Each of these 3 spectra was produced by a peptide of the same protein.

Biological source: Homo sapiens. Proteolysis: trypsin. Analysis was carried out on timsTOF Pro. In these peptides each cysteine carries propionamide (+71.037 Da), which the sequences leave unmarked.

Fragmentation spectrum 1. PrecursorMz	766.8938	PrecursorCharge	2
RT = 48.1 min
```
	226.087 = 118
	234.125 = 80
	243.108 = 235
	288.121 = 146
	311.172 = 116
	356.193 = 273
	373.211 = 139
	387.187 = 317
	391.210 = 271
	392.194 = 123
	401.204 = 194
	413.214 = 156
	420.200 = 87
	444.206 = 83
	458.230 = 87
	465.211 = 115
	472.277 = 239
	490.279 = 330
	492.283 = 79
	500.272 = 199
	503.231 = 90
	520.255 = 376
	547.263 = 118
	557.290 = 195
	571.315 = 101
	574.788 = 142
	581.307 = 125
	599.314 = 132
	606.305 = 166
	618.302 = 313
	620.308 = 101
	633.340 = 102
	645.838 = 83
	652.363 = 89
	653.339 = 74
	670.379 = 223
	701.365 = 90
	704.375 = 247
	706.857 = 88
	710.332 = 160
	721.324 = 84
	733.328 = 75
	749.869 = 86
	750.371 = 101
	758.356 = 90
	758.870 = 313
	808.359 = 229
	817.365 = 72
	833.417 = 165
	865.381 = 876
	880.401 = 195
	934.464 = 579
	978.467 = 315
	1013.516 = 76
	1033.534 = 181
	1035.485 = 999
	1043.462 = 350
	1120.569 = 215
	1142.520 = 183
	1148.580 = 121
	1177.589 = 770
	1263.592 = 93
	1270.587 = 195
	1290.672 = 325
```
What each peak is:
mz,ion
392.19,y3 +ACK
520.26,y4 +Q
633.34,y5 +I
704.38,y6 +A
833.42,y7 +E
934.46,y8 +T
1033.53,y9 +V
1120.57,y10 +S
1177.59,y11 +G
1290.67,y12 +I
645.84,y12 2+
243.11,b2 +NQ
356.19,b3 +I
413.21,b4 +G
599.31,b6 +SV
1013.52,b10
503.23,y4-NH3
581.31,b6-H2O
571.32,a6
401.20,int VTEA
Peptide call: NQIGSVTEAIQACK
Confidence in the match: near certain

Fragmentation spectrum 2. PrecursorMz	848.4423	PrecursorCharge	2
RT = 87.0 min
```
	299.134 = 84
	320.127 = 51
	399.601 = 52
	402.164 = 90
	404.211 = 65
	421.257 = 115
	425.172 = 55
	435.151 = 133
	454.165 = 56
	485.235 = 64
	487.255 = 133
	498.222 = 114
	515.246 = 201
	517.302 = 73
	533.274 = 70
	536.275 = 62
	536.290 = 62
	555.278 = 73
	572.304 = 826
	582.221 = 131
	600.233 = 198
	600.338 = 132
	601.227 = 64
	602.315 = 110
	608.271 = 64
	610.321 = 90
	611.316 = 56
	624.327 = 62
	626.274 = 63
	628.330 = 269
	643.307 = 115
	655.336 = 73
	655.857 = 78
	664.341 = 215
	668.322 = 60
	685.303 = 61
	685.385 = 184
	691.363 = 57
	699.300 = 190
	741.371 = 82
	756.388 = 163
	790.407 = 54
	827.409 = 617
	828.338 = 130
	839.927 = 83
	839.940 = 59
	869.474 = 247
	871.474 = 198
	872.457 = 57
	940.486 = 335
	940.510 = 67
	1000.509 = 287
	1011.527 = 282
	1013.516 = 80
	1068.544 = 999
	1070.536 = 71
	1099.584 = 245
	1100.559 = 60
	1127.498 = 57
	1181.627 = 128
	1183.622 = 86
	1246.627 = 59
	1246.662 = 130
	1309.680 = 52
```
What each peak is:
mz,ion
421.26,y3 +FVR
536.29,y4 +D
664.34,y5 +Q
827.41,y6 +Y
940.49,y7 +L
1011.53,y8 +A
1068.54,y9 +G
1181.63,y10 +L
1309.68,y11 +Q
741.37,y13 2+ +GD
515.25,b5
628.33,b6 +L
756.39,b8 +GA
869.47,b9 +L
498.22,b5-NH3
610.32,b6-H2O
668.32,b7-NH3
487.26,a5
600.34,a6
839.93,precursor-NH3 2+
402.16,int TGDQ
Peptide call: ITGDQLGALYQDFVR
Confidence in the match: near certain

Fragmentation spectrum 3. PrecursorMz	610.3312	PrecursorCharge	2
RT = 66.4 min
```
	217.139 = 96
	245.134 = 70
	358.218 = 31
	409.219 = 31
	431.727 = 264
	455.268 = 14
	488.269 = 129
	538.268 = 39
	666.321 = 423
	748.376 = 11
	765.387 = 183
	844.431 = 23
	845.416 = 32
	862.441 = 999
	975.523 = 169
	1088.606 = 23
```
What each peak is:
mz,ion
409.22,y3 +SFR
538.27,y4 +E
666.32,y6 +GA
765.39,y7 +V
862.44,y8 +P
431.73,y8 2+
975.52,y9 +L
488.27,y9 2+
1088.61,y10 +I
245.13,b2 +MI
358.22,b3 +L
455.27,b4 +P
748.38,y7-NH3
844.43,y8-H2O
845.42,y8-NH3
217.14,a2
Peptide call: MILPVGAESFR
Confidence in the match: near certain

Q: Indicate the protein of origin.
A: Gamma-enolase (ENO2, P09104).

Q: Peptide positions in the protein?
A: MILPVGAESFR (169-179), ITGDQLGALYQDFVR (271-285), NQIGSVTEAIQACK (345-358).

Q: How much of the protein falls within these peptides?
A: 40 of 434 residues covered (9%).